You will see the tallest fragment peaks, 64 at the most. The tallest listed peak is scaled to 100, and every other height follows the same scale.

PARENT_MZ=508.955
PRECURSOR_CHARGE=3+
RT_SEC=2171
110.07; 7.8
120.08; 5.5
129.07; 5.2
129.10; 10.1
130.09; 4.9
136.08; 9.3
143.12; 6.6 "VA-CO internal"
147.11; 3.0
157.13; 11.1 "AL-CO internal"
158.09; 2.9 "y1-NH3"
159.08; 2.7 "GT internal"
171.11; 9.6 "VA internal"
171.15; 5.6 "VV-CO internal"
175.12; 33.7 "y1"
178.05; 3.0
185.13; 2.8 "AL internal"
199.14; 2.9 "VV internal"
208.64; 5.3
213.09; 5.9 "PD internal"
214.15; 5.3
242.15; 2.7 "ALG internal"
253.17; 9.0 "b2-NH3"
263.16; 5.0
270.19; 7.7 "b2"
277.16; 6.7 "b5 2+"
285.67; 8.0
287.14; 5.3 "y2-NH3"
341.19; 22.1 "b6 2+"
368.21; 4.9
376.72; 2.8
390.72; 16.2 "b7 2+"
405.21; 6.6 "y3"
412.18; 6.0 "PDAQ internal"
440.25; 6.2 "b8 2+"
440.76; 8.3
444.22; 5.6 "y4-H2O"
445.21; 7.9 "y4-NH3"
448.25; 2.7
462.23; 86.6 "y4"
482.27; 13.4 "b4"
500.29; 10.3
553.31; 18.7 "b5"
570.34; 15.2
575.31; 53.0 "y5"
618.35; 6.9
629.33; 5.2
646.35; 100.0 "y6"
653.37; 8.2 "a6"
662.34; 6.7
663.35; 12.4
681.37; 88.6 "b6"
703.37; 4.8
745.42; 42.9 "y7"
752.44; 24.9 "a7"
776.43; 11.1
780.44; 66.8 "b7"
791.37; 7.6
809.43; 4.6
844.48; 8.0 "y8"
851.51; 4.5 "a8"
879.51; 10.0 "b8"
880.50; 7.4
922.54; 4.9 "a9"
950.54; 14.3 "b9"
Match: LRPDAQVVALGTER - high, 99%
Modified residues: none; Formula: C65H113N21O21; Monoisotopic mass: 1523.8420 Da; Explained intensity: 80%

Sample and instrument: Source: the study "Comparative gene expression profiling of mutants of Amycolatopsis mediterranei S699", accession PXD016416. Material from Amycolatopsis mediterranei S699 was analysed. Experimental condition: material: cells. Enzyme: trypsin. Recorded on Q Exactive.